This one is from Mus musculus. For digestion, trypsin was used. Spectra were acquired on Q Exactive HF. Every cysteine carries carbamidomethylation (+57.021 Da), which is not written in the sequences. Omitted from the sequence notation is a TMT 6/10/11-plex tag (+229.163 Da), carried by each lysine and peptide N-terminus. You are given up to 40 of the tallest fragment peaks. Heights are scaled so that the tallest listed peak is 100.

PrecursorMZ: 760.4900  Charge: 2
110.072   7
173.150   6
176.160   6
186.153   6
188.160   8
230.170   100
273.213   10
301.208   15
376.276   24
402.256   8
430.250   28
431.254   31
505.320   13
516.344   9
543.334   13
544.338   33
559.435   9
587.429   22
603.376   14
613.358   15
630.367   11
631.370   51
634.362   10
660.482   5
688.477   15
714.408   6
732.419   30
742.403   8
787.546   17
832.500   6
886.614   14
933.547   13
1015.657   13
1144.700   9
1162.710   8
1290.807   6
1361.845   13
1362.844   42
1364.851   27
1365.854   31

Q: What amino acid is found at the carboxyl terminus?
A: Lysine [K].

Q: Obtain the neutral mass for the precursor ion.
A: Mass (neutral) 1518.965 Da, computed as (m/z − 1.00728) × 2.

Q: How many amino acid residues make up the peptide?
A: Its length is 7 residues.

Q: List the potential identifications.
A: KTVVEEK
Confidence: 0.99
Other candidates: -

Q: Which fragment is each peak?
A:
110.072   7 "?"
173.150   6 "?"
176.160   6 "?"
186.153   6 "?"
188.160   8 "?"
230.170   100 "tag ion"
273.213   10 "?"
301.208   15 "?"
376.276   24 "y1"
402.256   8 "?"
430.250   28 "?"
431.254   31 "?"
505.320   13 "y2"
516.344   9 "?"
543.334   13 "?"
544.338   33 "?"
559.435   9 "a1"
587.429   22 "b1"
603.376   14 "?"
613.358   15 "?"
630.367   11 "?"
631.370   51 "?"
634.362   10 "y3"
660.482   5 "a2"
688.477   15 "b2"
714.408   6 "?"
732.419   30 "?"
742.403   8 "?"
787.546   17 "b3"
832.500   6 "y5"
886.614   14 "b4"
933.547   13 "y6"
1015.657   13 "b5"
1144.700   9 "b6"
1162.710   8 "?"
1290.807   6 "?"
1361.845   13 "?"
1362.844   42 "?"
1364.851   27 "?"
1365.854   31 "?"